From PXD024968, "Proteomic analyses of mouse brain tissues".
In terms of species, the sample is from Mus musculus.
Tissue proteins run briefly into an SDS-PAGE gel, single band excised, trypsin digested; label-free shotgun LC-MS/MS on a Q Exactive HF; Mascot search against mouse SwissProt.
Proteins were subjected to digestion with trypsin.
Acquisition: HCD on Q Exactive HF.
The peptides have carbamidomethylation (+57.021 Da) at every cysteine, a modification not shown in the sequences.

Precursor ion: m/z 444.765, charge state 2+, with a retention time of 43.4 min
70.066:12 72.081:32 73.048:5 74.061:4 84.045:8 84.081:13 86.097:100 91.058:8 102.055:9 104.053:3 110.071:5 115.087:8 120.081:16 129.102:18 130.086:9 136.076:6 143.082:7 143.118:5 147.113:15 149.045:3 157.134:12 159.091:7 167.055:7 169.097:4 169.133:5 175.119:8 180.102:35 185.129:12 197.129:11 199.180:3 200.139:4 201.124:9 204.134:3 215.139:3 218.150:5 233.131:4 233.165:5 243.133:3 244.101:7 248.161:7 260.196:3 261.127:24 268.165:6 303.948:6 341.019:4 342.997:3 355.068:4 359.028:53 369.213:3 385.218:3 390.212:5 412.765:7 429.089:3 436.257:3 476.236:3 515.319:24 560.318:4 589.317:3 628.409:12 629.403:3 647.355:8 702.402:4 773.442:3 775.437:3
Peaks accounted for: 147.11 -> y1 +K, 248.16 -> y2 +T, 515.32 -> y5 +PAV, 628.41 -> y6 +I, 775.44 -> y7 +M(ox), 261.13 -> b2 +LM(ox), 129.10 -> y1-H2O, 130.09 -> y1-NH3, 201.12 -> y4-NH3(2+), 197.13 -> b2-CH4SO, 233.13 -> a2, 412.77 -> prec-CH4SO(2+), 436.26 -> prec-NH3(2+), 169.10 -> int(PA), 268.17 -> int(PAV), 369.21 -> int(PAVT), 70.07 -> imm(P), 72.08 -> imm(V), 74.06 -> imm(T), 84.08 -> imm(K-NH3), 86.10 -> imm(L/I), 104.05 -> imm(M)
Candidate sequences:
- LM(ox)IPAVTK, probability 0.99
Modifications: oxidation on M2
Calculated monoisotopic mass: 887.5150 Da
Bonds covered: 5 of 7
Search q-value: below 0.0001
Protein's organism: Mus musculus
Observed mass: 887.515 Da
Order taken from the database: P4-V6